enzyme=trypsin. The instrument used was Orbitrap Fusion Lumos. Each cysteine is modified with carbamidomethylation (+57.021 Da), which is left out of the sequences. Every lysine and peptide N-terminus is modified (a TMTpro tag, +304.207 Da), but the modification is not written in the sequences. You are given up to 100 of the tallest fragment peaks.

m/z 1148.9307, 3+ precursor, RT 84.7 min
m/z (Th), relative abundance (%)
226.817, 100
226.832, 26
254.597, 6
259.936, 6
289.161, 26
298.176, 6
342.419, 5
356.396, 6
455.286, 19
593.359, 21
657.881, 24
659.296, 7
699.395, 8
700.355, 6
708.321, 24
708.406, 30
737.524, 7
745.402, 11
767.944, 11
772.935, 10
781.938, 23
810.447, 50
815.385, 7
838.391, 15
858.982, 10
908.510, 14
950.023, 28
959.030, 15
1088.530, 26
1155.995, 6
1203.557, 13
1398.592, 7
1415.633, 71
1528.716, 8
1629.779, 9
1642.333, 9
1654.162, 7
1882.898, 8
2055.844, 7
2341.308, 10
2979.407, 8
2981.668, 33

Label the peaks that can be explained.
- y(2), 289.161
- PVT internal, 298.176
- b(3)++, 455.286
- b(5)++, 593.359
- b(6)++, 657.881
- b(7)-H2O++, 699.395
- y(12)++, 708.321
- b(7)++, 708.406
- b(1), 737.524
- b(8)-H2O++, 772.935
- b(8)++, 781.938
- b(9)++, 810.447
- y(14)++, 815.385
- y(7), 838.391
- b(10)++, 858.982
- b(11)++, 908.510
- b(12)-H2O++, 950.023
- b(12)++, 959.030
- y(9), 1088.530
- y(10), 1203.557
- y(12)-NH3, 1398.592
- y(12), 1415.633
- y(13), 1528.716
- y(14), 1629.779
- y(17), 1882.898

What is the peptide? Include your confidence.
KGDIYETFGPVTIPDDHLFVMGDNR, 0.99

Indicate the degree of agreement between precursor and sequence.
Compared with the calculated m/z (1148.9300), the error amounts to +0.6 ppm.

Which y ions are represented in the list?
y2, y7, y9, y10, y12, y13, y14 and y17.